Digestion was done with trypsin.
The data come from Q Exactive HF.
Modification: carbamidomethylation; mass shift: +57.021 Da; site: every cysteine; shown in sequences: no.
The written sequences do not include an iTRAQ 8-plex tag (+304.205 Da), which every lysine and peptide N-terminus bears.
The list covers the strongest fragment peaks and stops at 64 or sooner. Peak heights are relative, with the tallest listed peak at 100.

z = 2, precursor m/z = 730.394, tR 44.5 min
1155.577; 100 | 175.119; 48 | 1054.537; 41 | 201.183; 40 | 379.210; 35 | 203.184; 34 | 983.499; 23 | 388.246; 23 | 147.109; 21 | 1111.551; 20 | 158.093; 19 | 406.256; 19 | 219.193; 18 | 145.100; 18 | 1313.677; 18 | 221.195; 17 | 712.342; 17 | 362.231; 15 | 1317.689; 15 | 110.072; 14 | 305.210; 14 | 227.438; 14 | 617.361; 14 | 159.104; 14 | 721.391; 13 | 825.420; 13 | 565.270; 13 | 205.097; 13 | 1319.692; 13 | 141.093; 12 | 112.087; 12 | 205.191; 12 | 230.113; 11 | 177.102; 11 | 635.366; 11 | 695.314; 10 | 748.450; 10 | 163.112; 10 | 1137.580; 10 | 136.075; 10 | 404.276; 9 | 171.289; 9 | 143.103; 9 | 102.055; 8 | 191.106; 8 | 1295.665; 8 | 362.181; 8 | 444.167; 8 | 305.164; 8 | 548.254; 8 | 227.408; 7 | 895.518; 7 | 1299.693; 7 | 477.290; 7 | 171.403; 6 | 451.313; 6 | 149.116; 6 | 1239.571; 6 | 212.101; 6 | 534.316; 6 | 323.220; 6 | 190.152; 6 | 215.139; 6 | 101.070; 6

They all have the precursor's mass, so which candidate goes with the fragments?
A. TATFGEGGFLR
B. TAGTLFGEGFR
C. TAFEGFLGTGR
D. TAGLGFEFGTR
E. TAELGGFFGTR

Chosen: B (TAGTLFGEGFR). Matches (b and y ions) = 5 for A, 13 for B, 5 for C, 6 for D and 5 for E.

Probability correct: 99%
Annotated peaks: immonium E (102.055), immonium R-NH3 (112.087), y1-NH3 (158.093), y1 (175.119), AGT-H2O internal (212.101), AGT internal (230.113), y2-NH3 (305.164), intact tag (305.210), y3-NH3 (362.181), y3 (379.210), b1 (406.256), b2 (477.290), b3 (534.316), y5-NH3 (548.254), y5 (565.270), b4-H2O (617.361), b4 (635.366), y6-NH3 (695.314), y6 (712.342), p-H2O++ (721.391), b5 (748.450), y7 (825.420), b6 (895.518), y9 (983.499), y10 (1054.537)